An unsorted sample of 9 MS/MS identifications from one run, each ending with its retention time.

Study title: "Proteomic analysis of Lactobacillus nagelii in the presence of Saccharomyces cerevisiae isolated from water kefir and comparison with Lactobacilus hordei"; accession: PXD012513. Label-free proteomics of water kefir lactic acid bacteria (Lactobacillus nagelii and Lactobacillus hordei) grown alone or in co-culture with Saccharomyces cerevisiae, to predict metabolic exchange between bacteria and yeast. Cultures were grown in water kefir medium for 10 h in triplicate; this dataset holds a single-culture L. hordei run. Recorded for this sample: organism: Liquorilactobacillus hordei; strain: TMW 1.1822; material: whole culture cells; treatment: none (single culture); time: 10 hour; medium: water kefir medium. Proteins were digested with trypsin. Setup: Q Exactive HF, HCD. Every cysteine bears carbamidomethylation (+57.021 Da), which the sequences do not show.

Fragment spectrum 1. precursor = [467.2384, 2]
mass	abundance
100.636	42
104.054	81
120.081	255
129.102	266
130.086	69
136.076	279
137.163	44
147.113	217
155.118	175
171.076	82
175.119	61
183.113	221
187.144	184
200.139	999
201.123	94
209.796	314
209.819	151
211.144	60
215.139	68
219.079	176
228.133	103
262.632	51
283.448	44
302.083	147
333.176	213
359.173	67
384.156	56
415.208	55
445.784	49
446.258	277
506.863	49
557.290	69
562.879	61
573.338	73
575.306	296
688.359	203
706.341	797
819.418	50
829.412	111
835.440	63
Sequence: NLMELGEK (near certain)
Fragment ions:
104.054  imm M
129.102  y1-18
130.086  y1-17
147.113  y1
200.139  a2
228.133  b2
333.176  y3
359.173  b3
446.258  y4
557.290  y5-18
575.306  y5
706.341  y6
819.418  y7
RT: 59.6 min

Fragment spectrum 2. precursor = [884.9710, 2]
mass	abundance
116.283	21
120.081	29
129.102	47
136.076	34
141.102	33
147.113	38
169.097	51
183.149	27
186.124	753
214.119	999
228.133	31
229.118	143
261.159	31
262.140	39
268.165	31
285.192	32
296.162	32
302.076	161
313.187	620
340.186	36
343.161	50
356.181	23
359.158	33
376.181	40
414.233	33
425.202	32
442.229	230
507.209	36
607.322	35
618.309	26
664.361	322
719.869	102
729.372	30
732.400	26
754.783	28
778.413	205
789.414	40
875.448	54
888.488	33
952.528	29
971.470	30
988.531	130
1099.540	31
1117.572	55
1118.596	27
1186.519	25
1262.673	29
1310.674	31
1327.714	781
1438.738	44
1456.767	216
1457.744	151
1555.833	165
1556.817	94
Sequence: NVVEPIELKEELNDK (near certain)
Fragment ions:
129.102  y1-18
147.113  y1
186.124  a2
214.119  b2
228.133  int LN
229.118  int VE
262.140  y2
285.192  a3
296.162  b3-17
313.187  b3
340.186  int EPI
343.161  int LND
359.158  y3-17
376.181  y3
414.233  a4
425.202  b4-17
442.229  b4
607.322  y10-17(2+)
618.309  y5
664.361  y11(2+)
719.869  y12-18(2+)
778.413  y13(2+)
875.448  y7
988.531  y8
1117.572  y9
1262.673  b11-18
1310.674  y11-17
1327.714  y11
1438.738  y12-18
1456.767  y12
1555.833  y13
RT: 72.5 min

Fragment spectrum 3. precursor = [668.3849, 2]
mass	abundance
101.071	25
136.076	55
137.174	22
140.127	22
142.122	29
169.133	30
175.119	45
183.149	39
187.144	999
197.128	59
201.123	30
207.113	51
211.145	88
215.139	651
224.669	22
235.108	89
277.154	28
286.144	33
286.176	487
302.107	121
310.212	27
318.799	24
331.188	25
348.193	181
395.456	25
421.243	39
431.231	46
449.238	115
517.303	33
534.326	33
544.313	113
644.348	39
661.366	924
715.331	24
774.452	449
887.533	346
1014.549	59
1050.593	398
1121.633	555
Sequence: TLAYLLPLFER (near certain)
Fragment ions:
136.076  imm Y
175.119  y1
183.149  int LP-28
187.144  a2
197.128  b2-18
207.113  int AY-28
211.145  int LP
215.139  b2
235.108  int AY
277.154  int YL
286.176  b3
331.188  y5(2+)
348.193  int LAY
421.243  a4
431.231  b4-18
449.238  b4
544.313  b5-18
644.348  y5-17
661.366  y5
774.452  y6
887.533  y7
1050.593  y8
1121.633  y9
RT: 118.5 min

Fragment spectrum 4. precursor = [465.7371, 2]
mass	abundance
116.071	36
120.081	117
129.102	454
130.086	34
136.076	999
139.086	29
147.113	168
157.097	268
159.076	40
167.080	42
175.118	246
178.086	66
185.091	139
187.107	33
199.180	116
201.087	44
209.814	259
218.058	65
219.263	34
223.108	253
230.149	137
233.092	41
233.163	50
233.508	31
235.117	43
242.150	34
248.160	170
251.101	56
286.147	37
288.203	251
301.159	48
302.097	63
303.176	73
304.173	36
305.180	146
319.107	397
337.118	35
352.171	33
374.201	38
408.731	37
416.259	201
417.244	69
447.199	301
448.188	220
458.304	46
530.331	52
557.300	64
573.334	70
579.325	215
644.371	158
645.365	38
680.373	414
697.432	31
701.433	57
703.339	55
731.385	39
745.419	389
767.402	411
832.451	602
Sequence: YSTYLQR (near certain)
Fragment ions:
136.076  imm Y
175.118  y1
223.108  a2
233.092  b2-18
251.101  b2
286.147  y2-17
303.176  y2
416.259  y3
579.325  y4
680.373  y5
767.402  y6
RT: 42.5 min

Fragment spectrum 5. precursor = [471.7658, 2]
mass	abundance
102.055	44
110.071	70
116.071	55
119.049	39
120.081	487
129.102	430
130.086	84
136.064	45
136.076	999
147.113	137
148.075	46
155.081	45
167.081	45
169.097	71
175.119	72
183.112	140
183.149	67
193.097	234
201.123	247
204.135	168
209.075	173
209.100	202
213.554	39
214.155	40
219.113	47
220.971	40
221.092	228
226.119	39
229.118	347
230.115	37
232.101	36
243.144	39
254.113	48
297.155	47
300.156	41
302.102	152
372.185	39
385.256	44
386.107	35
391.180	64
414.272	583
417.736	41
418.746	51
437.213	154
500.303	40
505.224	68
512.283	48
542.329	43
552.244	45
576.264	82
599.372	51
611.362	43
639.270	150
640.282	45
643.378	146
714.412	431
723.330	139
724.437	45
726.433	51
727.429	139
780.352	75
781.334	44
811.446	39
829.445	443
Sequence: IDATQPIGK (near certain)
Fragment ions:
129.102  y1-18
130.086  y1-17
147.113  y1
201.123  a2
204.135  y2
229.118  b2
300.156  b3
414.272  y4
542.329  y5
643.378  y6
714.412  y7
829.445  y8
Probably mixed in: YGFANKED (2+, m/z 472.21): b2 221.092, y3 391.180, y4 505.224, y5 576.264, y6 723.330, y7 780.352
RT: 37.9 min

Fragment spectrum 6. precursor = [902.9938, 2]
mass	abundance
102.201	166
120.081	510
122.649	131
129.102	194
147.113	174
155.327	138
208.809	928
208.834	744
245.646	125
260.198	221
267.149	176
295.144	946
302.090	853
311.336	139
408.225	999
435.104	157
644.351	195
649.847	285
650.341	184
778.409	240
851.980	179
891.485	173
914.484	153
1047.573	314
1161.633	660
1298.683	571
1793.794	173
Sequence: FFLVHNGVIGNFAELK (near certain)
Fragment ions:
120.081  imm F
129.102  y1-18
147.113  y1
260.198  y2
267.149  a2
295.144  b2
408.225  b3
644.351  b5
649.847  y12(2+)
778.409  y7
891.485  y8
914.484  b8
1047.573  y10
1161.633  y11
1298.683  y12
RT: 100.0 min

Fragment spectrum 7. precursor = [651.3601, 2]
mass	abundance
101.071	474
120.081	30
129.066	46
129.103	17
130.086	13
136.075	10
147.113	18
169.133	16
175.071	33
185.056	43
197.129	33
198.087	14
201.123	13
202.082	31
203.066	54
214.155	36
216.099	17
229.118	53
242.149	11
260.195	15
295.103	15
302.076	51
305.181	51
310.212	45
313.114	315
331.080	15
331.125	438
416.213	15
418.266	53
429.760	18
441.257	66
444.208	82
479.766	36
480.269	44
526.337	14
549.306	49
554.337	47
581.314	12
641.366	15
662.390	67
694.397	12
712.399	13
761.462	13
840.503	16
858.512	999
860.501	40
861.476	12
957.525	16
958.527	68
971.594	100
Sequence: DSQIPVLMLSAK (near certain)
Fragment ions:
101.071  imm Q
129.103  y1-18
130.086  y1-17
147.113  y1
169.133  int PV-28
175.071  a2
185.056  b2-18
197.129  int PV
198.087  int SQ-18
201.123  y2-17
203.066  b2
214.155  int QI-28
216.099  int SQ
242.149  int QI
305.181  y3
310.212  int IPV
313.114  b3-18
331.125  b3
416.213  a4
418.266  y4
429.760  y8(2+)
444.208  b4
549.306  y5
554.337  int PVLML
641.366  int PVLMLS
662.390  y6
761.462  y7
840.503  y8-18
858.512  y8
971.594  y9
RT: 93.0 min

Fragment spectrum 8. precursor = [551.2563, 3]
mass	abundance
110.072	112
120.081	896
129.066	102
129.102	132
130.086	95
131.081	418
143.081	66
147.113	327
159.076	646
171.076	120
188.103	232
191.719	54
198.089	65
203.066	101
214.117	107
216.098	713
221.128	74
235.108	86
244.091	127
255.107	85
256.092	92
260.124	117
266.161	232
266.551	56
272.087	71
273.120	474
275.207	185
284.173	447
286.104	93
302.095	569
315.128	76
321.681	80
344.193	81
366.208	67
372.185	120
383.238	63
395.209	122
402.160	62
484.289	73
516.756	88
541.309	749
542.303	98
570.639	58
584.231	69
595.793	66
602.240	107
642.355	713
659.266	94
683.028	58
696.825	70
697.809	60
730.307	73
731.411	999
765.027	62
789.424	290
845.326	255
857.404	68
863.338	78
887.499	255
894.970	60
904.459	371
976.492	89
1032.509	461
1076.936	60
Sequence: TGTSDSAGADFTGTVHK (near certain)
Fragment ions:
110.072  imm H
120.081  imm F
129.066  int AG
129.102  y1-18
130.086  y1-17
131.081  a2
147.113  y1
159.076  b2
203.066  int SD
244.091  int GAD
260.124  b3
266.161  y2-18
284.173  y2
315.128  int AGAD
321.681  y6(2+)
366.208  y3-17
383.238  y3
484.289  y4
516.756  y10(2+)
541.309  y5
595.793  y12(2+)
602.240  b7-18
642.355  y6
659.266  b8-18
696.825  y14(2+)
730.307  b9-18
789.424  y7
845.326  b10-18
863.338  b10
904.459  y8
1032.509  y10
Probably mixed in: NTGVPMIDKK (2+, m/z 551.80): b2 216.098, b3 273.120, y2 275.207, b4 372.185, y6 731.411, y8 887.499
RT: 40.6 min

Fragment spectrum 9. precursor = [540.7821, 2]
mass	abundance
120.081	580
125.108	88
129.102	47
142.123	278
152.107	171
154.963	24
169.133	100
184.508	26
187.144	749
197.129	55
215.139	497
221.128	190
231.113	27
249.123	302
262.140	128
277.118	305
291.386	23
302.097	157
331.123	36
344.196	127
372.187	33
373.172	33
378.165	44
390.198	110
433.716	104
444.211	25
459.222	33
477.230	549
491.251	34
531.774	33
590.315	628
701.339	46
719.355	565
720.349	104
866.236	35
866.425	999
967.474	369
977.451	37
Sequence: LTFEISQDK (near certain)
Fragment ions:
120.081  imm F
129.102  y1-18
187.144  a2
197.129  b2-18
215.139  b2
221.128  int TF-28
231.113  int TF-18
249.123  int TF
262.140  y2
277.118  int FE
331.123  int SQD
344.196  b3-18
372.187  y3-18
373.172  y3-17
378.165  int TFE
390.198  y3
433.716  y7(2+)
444.211  int ISQD
459.222  y4-18
477.230  y4
491.251  b4
531.774  precursor-18(2+)
590.315  y5
719.355  y6
866.425  y7
967.474  y8
RT: 65.5 min